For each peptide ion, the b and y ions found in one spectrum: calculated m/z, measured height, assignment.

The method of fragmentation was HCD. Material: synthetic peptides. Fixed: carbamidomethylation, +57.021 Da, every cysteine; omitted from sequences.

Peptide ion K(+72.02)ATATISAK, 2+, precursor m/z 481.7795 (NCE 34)
147.113 49 y1
218.150 23 y2
272.160 37 b2
305.182 57 y3
346.203 2 y7++
373.208 27 b3
418.266 22 y4
444.245 4 b4
519.314 25 y5
545.293 11 b5
590.351 30 y6
691.398 100 y7
745.409 19 b7
762.436 61 y8

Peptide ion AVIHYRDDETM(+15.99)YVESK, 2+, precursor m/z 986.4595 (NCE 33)
147.113 38 y1
171.113 17 b2
234.145 100 y2
363.187 42 y3
462.256 24 y4
600.786 35 b10++
625.319 25 y5
674.304 92 b11++
755.835 45 b12++
805.369 25 b13++
855.447 18 b7
970.474 34 b8
1200.564 29 b10
1347.600 24 b11

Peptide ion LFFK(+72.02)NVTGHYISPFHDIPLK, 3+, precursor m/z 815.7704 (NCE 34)
147.113 37 y1
260.197 14 y2
261.160 57 b2
357.250 100 y3
470.334 27 y4
527.290 8 y9++
585.361 9 y5
722.420 14 y6
762.404 6 y13++
812.928 9 y14++
862.462 8 y15++
869.488 9 y7
919.483 20 y16++
966.541 28 y8
1019.541 17 y17++
1053.573 47 y9
1093.076 17 y18++
1166.657 23 y10
1329.720 26 y11
1479.763 8 b12
1523.801 9 y13